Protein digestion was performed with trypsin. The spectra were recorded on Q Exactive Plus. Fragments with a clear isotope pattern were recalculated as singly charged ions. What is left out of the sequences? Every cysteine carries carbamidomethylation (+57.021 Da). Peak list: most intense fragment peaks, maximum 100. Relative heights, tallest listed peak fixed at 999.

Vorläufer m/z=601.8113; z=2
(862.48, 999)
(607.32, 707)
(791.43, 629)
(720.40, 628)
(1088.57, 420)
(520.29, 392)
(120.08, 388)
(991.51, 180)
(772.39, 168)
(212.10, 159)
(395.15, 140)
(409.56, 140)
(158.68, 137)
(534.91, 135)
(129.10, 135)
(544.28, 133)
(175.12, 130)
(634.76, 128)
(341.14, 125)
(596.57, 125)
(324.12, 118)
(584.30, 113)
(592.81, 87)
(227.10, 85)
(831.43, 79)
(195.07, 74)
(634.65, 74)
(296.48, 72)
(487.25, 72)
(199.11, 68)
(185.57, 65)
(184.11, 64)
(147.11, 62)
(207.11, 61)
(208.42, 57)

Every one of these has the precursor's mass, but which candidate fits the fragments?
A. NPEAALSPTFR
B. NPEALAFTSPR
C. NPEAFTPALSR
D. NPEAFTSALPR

NPEAALSPTFR, option A. Matched fragment ions of the b and y series: 10 for A, 8 for B, 7 for C and 7 for D.

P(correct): 0.99
Peak identities:
- F immonium, 120.08
- y1, 175.12
- a2, 184.11
- b2-NH3, 195.07
- internal-PT, 199.11
- b2, 212.10
- internal-PE, 227.10
- b3-NH3, 324.12
- b3, 341.14
- b4-NH3, 395.15
- y9-H2O++, 487.25
- y4, 520.29
- precursor-H2O++, 592.81
- y5, 607.32
- y6, 720.40
- y7, 791.43
- y8, 862.48
- y9, 991.51
- y10, 1088.57